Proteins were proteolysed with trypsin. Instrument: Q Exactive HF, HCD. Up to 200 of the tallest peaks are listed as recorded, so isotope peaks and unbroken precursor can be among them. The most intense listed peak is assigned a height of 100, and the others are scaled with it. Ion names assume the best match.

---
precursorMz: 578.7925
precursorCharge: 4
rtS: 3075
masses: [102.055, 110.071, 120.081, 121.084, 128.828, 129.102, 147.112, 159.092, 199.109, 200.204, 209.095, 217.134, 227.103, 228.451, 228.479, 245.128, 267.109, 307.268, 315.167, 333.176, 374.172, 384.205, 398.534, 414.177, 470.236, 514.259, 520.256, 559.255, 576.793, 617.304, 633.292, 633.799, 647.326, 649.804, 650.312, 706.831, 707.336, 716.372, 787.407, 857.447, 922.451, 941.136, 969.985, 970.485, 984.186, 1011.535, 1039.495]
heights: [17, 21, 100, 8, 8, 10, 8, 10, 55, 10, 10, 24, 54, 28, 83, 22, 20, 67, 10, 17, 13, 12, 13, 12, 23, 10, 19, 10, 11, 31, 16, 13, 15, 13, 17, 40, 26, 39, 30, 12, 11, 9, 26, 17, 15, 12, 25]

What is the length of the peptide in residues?
A total of 19 residues.

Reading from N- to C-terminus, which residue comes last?
K, that is, lysine.

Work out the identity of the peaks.
147.112 → y1
333.176 → y3
470.236 → y4
617.304 → y5
716.372 → y6
787.407 → y7
969.985 → y16(2+)
245.128 → b2
374.172 → b3
649.804 → b10(2+)
706.831 → b11(2+)
129.102 → y1-H2O
315.167 → y3-H2O
217.134 → a2
199.109 → internal PE-CO
227.103 → internal PE
267.109 → internal HE
384.205 → internal VFH
414.177 → internal FHE
102.055 → E immonium
110.071 → H immonium
120.081 → F immonium
159.092 → W immonium
121.084 → F immonium isotope
707.336 → b11(2+) isotope
970.485 → y16(2+) isotope

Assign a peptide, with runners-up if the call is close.
1. FPEPEWERLNNLAVFHEGK, 99%

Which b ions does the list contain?
b2, b3, b10 and b11.

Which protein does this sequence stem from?
Putative vitellogenin (A0A6B0VFW3), residues 1143 to 1161; number of other genes with the same peptide: 2.